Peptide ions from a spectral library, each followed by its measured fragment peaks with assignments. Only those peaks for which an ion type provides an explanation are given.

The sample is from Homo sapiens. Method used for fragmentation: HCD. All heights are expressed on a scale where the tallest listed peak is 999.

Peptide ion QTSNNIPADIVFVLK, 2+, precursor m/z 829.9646
• 147.114 — 29 (y1)
• 212.105 — 33 (b2-H2O)
• 213.089 — 33 (b2-NH3)
• 230.115 — 61 (b2)
• 260.199 — 66 (y2)
• 284.126 — 30 (internal-PAD)
• 359.268 — 41 (y3)
• 413.181 — 44 (b4-H2O)
• 496.281 — 30 (internal-PADIV)
• 506.338 — 84 (y4)
• 528.208 — 300 (b5-NH3)
• 605.405 — 30 (y5)
• 640.308 — 117 (b6-H2O)
• 641.294 — 419 (b6-NH3)
• 718.490 — 36 (y6)
• 820.960 — 175 (precursor-H2O^2)
• 821.460 — 195 (precursor-H2O^2 M+1)
• 1001.609 — 999 (y9)
• 1114.693 — 66 (y10)
• 1228.741 — 31 (y11)
• 1429.820 — 35 (y13)
Assignment confidence: firm, 99%

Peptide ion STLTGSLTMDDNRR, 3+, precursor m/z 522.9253
• 161.093 — 170 (a2)
• 171.077 — 72 (b2-H2O)
• 175.120 — 71 (y1)
• 187.145 — 95 (internal-TL-CO)
• 189.088 — 181 (b2)
• 215.140 — 65 (internal-TL)
• 223.136 — 36 (y3^2)
• 246.109 — 28 (internal-TGS)
• 280.650 — 55 (y4^2)
• 284.162 — 114 (b3-H2O)
• 359.195 — 28 (internal-LTGS)
• 445.265 — 68 (y3)
• 454.212 — 41 (y7^2)
• 510.752 — 51 (y8^2)
• 516.923 — 27 (precursor-H2O^3)
• 517.255 — 36 (precursor-NH3^3)
• 554.267 — 63 (y9^2)
• 560.293 — 51 (y4)
• 582.778 — 559 (y10^2)
• 624.296 — 74 (y11-H2O^2)
• 633.302 — 999 (y11^2)
• 658.292 — 32 (y5-NH3)
• 680.839 — 85 (y12-H2O^2)
• 681.339 — 101 (y12-H2O^2 M+1)
• 689.844 — 690 (y12^2)
• 789.337 — 42 (y6-NH3)
• 890.382 — 61 (y7-NH3)
Assignment confidence: firm, 99%

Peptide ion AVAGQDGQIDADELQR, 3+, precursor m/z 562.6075
• 101.071 — 190 (immonium Q)
• 143.118 — 984 (a2)
• 159.076 — 149 (internal-DA-CO)
• 171.113 — 653 (b2)
• 175.119 — 447 (y1)
• 186.087 — 168 (internal-GQ)
• 187.071 — 165 (internal-DA)
• 201.123 — 245 (internal-ID-CO)
• 229.117 — 209 (internal-ID)
• 242.150 — 161 (b3)
• 257.124 — 157 (internal-AGQ)
• 303.177 — 217 (y2)
• 372.151 — 200 (internal-AGQD)
• 416.261 — 343 (y3)
• 545.306 — 480 (y4)
• 660.330 — 577 (y5)
• 727.336 — 233 (b8)
• 731.367 — 624 (y6)
• 846.394 — 999 (y7)
• 959.479 — 284 (y8)
Assignment confidence: firm, 99%